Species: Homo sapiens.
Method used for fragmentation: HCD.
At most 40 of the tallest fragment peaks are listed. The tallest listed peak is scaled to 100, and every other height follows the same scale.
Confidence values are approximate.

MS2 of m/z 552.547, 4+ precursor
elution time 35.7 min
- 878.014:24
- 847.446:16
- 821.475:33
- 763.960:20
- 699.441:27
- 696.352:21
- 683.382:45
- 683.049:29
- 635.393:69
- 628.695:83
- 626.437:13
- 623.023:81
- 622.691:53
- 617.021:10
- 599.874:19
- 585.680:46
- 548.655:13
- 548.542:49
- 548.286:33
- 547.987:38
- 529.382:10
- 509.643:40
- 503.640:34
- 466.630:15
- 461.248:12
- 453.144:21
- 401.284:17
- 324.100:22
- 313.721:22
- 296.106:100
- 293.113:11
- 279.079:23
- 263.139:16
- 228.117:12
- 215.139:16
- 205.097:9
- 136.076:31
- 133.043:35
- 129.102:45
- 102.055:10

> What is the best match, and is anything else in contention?
C[Carbamidomethyl]YELDEKAVRPGYPKLIR - firm

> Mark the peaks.
- 102.055: imm(E)
- 133.043: a1
- 136.076: imm(Y)
- 293.113: int(YE)
- 296.106: a2
- 313.721: y5++
- 324.100: b2
- 401.284: y3
- 453.144: b3
- 466.630: y12+++
- 509.643: y13+++
- 529.382: y4
- 547.987: y14+++
- 548.286: p-NH3++++
- 548.542: p-NH3++++ 13C
- 585.680: y15+++
- 599.874: y10++
- 626.437: y5
- 628.695: y16+++
- 635.393: y11++
- 683.049: y17+++
- 683.382: y17+++ 13C
- 699.441: y12++
- 763.960: y13++
- 821.475: y14++
- 878.014: y15++

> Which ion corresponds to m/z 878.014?
Ion: y15++. m/z: 878.014. Corresponds to the last 15 residues (LDEKAVRPGYPKLIR), charge 2+.